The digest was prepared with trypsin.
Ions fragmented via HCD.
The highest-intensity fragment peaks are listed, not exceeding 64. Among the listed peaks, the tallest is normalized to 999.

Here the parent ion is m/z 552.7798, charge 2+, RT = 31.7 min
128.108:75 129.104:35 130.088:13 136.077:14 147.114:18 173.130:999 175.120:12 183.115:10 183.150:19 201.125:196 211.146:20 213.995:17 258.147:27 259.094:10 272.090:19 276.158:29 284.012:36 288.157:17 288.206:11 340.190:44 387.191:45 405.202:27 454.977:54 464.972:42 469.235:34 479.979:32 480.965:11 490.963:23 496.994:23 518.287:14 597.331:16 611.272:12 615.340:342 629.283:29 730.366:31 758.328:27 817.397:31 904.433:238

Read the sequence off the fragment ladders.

The uncharged mass of the precursor at m/z 552.7798 (2+) is 1103.545 Da.

y series, read from the C-terminus, beginning at water plus a proton (19.018):
y1 147.114: +128.096 = K
y2 276.158: +129.044 = E
y3 405.202: +129.044 = E
y4 518.287: +113.085 = L/I
y5 615.340: +97.053 = P
y6 730.366: +115.026 = D
y7 817.397: +87.031 = S
y8 904.433: +87.036 = S
The gap from the last y ion to the whole peptide (MH+) is 200.12, which corresponds to a gap that fits L/I + S, or T + V (order open)

b series read N-terminus first; origin at a proton (1.007):
b2 201.125: +200.118 = a gap that fits L/I + S, or T + V (order open)
b3 288.157: +87.032 = S

Partial sequence: (200.118 Da)SSDPLEEK. I and L are not distinguished.

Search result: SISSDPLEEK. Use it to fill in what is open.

200.118 = SI (calculated 200.116)
Total: 1103.535 Da calculated, 1103.545 Da from the precursor.

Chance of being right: 99%
Fragment assignments:
| m/z | ion |
|---|---|
| 147.114 | y1 |
| 276.158 | y2 |
| 405.202 | y3 |
| 518.287 | y4 |
| 615.340 | y5 |
| 730.366 | y6 |
| 817.397 | y7 |
| 904.433 | y8 |
| 201.125 | b2 |
| 288.157 | b3 |
| 129.104 | y1-H2O |
| 130.088 | y1-NH3 |
| 258.147 | y2-H2O |
| 387.191 | y3-H2O |
| 597.331 | y5-H2O |
| 183.115 | b2-H2O |
| 173.130 | a2 |
| 183.150 | internal-PL-CO |
| 211.146 | internal-PL |
| 259.094 | internal-EE |
| 340.190 | internal-PLE |
| 469.235 | internal-PLEE |